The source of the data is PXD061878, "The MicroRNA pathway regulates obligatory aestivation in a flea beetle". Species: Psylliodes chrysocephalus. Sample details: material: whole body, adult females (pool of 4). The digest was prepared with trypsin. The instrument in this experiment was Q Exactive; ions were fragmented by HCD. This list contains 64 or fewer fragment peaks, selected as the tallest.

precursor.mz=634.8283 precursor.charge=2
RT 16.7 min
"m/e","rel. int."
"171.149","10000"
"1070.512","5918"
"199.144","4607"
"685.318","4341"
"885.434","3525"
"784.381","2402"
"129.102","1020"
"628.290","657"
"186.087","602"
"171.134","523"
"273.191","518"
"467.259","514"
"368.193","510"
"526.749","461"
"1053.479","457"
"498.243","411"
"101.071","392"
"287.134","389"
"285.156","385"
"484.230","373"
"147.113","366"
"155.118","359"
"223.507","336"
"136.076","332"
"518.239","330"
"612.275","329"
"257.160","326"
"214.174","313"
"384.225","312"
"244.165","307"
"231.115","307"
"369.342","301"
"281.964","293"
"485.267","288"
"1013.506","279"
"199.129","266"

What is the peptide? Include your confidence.
VVGQTVGGSSSYK
ID confidence: very high

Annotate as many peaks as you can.
147.113 -> y1 | 628.290 -> y6 | 685.318 -> y7 | 784.381 -> y8 | 885.434 -> y9 | 1070.512 -> y11 | 199.144 -> b2 | 384.225 -> b4 | 485.267 -> b5 | 129.102 -> y1-H2O | 498.243 -> y10-H2O++ | 1053.479 -> y11-NH3 | 526.749 -> y11-H2O++ | 467.259 -> b5-H2O | 171.149 -> a2 | 186.087 -> internal-GQ | 285.156 -> internal-VGQ | 287.134 -> internal-GQT | 101.071 -> immonium Q | 136.076 -> immonium Y

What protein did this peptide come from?
Uncharacterized protein (PSYICH_LOCUS6127, A0A9P0CV51), residues 836 to 848.

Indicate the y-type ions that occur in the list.
y1, y6, y7, y8, y9 and y11.

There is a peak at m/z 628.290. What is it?
Peak at m/z 628.290, assigned y6: the last 6 residues (GSSSYK), charge 1+.